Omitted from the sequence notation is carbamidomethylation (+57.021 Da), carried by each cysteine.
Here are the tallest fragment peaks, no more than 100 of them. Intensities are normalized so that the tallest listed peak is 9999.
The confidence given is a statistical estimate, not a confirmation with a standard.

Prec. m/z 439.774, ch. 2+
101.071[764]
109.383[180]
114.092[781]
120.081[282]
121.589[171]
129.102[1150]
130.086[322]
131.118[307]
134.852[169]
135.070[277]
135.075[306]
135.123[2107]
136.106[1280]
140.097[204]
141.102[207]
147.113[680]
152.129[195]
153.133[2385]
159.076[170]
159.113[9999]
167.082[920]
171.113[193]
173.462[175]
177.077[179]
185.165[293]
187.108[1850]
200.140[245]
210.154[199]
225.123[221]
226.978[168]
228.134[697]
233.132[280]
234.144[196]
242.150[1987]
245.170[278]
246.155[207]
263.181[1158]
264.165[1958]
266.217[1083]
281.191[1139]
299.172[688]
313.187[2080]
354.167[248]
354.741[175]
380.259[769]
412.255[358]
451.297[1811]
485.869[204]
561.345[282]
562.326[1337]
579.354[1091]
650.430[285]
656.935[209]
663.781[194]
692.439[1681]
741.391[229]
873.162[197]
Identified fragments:
159.11: a2
153.13: y1
135.12: y1-H2O
313.19: internal-IQA
242.15: internal-IQ
264.17: y2-NH3
187.11: b2
451.30: y4
692.44: y6
562.33: y5-NH3
136.11: y1-NH3
263.18: y2-H2O
281.19: y2
579.35: y5
380.26: y3
101.07: immonium Q
228.13: internal-VQ
299.17: internal-QAV
412.26: internal-VIQA
200.14: internal-VQ-CO
171.11: internal-AV
Interpretation: SVIQAVQK[+6.0201], probable, 90%; or SVLQAVQK[+6.0201], unlikely, 5%
Formula: C32[13C]6H69N11O12 | Intensity explained: 75%

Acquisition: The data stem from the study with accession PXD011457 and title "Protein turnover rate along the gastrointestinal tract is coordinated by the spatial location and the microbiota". Species of origin: Mus musculus. Protease used: trypsin. The experiment used HCD for fragmentation.